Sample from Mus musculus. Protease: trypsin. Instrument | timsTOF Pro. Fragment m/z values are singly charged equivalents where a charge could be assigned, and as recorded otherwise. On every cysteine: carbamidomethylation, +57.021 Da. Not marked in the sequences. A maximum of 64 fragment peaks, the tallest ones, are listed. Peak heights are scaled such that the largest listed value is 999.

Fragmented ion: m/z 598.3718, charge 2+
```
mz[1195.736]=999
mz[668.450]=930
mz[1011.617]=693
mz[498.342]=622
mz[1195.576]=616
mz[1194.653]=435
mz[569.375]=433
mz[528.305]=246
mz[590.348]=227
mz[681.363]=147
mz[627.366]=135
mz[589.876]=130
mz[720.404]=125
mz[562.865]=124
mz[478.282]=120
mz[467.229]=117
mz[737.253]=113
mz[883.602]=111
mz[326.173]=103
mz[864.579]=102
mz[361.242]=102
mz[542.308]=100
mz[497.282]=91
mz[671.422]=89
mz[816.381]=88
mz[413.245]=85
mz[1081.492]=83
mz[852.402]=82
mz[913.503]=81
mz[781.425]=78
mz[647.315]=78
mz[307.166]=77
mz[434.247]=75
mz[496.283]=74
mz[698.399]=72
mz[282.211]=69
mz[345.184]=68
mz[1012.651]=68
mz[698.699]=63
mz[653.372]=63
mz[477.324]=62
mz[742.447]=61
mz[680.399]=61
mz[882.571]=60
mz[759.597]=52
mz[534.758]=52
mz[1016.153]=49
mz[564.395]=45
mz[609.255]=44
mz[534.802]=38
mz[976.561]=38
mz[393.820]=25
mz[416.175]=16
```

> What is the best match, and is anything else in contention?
{"ALEK(+86.04)VAPLLR": "90%"}

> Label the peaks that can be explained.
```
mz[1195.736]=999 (precursor+)
mz[668.450]=930 (y6+)
mz[1011.617]=693 (y8+)
mz[498.342]=622 (y4+)
mz[1195.576]=616 (none)
mz[1194.653]=435 (none)
mz[569.375]=433 (y5+)
mz[528.305]=246 (b4+)
mz[590.348]=227 (none)
mz[681.363]=147 (none)
mz[627.366]=135 (b5+)
mz[589.876]=130 (none)
mz[720.404]=125 (none)
mz[562.865]=124 (y9++)
mz[478.282]=120 (none)
mz[467.229]=117 (none)
mz[737.253]=113 (none)
mz[883.602]=111 (none)
mz[326.173]=103 (none)
mz[864.579]=102 (none)
mz[361.242]=102 (none)
mz[542.308]=100 (none)
mz[497.282]=91 (none)
mz[671.422]=89 (none)
mz[816.381]=88 (none)
mz[413.245]=85 (none)
mz[1081.492]=83 (none)
mz[852.402]=82 (none)
mz[913.503]=81 (none)
mz[781.425]=78 (none)
mz[647.315]=78 (none)
mz[307.166]=77 (none)
mz[434.247]=75 (none)
mz[496.283]=74 (none)
mz[698.399]=72 (b6+)
mz[282.211]=69 (none)
mz[345.184]=68 (none)
mz[1012.651]=68 (none)
mz[698.699]=63 (none)
mz[653.372]=63 (none)
mz[477.324]=62 (none)
mz[742.447]=61 (none)
mz[680.399]=61 (b6-H2O+)
mz[882.571]=60 (y7+)
mz[759.597]=52 (none)
mz[534.758]=52 (none)
mz[1016.153]=49 (none)
mz[564.395]=45 (none)
mz[609.255]=44 (none)
mz[534.802]=38 (none)
mz[976.561]=38 (none)
mz[393.820]=25 (none)
mz[416.175]=16 (none)
```

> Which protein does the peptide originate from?
Neurobeachin (Nbea, Q9EPN1), residues 1881 to 1890.

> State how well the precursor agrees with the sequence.
The calculated m/z is 598.3741, so the error is -3.8 ppm.

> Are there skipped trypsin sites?
Zero.